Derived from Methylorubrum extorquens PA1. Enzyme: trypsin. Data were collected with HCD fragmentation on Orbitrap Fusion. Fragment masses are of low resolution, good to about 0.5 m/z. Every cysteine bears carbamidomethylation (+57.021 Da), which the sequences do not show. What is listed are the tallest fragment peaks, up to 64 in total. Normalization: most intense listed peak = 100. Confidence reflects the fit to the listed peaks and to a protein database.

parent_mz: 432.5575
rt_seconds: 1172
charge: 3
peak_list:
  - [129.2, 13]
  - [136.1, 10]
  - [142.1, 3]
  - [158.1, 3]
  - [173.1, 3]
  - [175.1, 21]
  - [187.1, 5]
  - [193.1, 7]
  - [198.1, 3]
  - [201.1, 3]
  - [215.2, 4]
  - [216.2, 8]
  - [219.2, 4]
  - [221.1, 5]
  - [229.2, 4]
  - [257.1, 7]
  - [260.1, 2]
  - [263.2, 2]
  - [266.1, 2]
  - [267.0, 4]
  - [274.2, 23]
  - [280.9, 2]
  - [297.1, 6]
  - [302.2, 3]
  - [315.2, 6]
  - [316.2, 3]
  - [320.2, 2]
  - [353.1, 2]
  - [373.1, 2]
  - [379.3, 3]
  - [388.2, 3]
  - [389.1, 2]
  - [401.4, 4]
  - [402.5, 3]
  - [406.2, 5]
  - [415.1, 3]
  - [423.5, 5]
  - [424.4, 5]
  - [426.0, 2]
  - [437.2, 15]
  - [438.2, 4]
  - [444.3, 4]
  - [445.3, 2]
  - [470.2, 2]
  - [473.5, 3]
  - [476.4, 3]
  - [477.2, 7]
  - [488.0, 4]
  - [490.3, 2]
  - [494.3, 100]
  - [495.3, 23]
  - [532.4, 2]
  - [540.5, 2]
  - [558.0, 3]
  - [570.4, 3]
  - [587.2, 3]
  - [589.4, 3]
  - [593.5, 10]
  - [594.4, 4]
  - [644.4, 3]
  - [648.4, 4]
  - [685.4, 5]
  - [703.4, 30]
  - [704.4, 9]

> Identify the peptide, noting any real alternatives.
SKVESGDVGYVR (0.99)

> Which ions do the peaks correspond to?
* 136.1 = imm(Y)
* 175.1 = y1
* 198.1 = b2-H2O
* 216.2 = b2
* 274.2 = y2
* 315.2 = b3
* 437.2 = y3
* 438.2 = y3 13C
* 444.3 = b4
* 494.3 = y4
* 495.3 = y4 13C
* 593.5 = y5
* 594.4 = y5 13C
* 703.4 = b7
* 704.4 = b7 13C

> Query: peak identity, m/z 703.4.
Ion b7 is the peak at m/z 703.4: the first 7 residues (SKVESGD), charge 1+.